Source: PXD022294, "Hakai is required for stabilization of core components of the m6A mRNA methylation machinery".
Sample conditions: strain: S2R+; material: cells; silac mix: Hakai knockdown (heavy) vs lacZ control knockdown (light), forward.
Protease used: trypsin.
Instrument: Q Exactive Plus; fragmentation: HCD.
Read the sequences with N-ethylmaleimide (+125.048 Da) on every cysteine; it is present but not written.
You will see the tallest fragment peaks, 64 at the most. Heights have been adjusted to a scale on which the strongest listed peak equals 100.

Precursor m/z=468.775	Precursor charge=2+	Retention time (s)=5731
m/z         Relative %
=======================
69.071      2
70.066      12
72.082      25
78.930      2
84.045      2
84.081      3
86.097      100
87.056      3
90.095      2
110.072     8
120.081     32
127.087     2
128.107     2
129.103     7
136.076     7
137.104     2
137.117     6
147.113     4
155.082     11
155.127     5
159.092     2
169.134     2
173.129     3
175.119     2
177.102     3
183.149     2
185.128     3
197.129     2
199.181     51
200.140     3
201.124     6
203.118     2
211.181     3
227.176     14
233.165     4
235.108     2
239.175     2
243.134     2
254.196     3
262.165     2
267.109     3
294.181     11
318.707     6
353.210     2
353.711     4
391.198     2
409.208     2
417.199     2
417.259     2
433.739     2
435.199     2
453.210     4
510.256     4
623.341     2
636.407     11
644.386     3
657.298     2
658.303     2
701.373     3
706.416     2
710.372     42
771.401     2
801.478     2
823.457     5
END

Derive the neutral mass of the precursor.
935.535 Da, which is the difference m/z − 1.00728 multiplied by 2.

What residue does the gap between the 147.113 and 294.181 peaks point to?
The spacing comes out at 147.068. That corresponds to phenylalanine (F), residue mass 147.068.

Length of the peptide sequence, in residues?
8 residues.

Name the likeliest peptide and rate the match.
IISLTDFK - near certain, 99%

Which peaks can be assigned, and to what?
86.097 → imm(L/I)
199.181 → a2
710.372 → y6
120.081 → imm(F)
227.176 → b2
294.181 → y2
129.103 → y1-H2O
201.124 → IS internal
823.457 → y7
510.256 → y4
147.113 → y1
84.081 → imm(K-NH3)
173.129 → IS-CO internal
409.208 → y3
417.199 → SLTD internal
623.341 → y5
391.198 → y3-H2O

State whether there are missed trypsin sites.
No missed sites.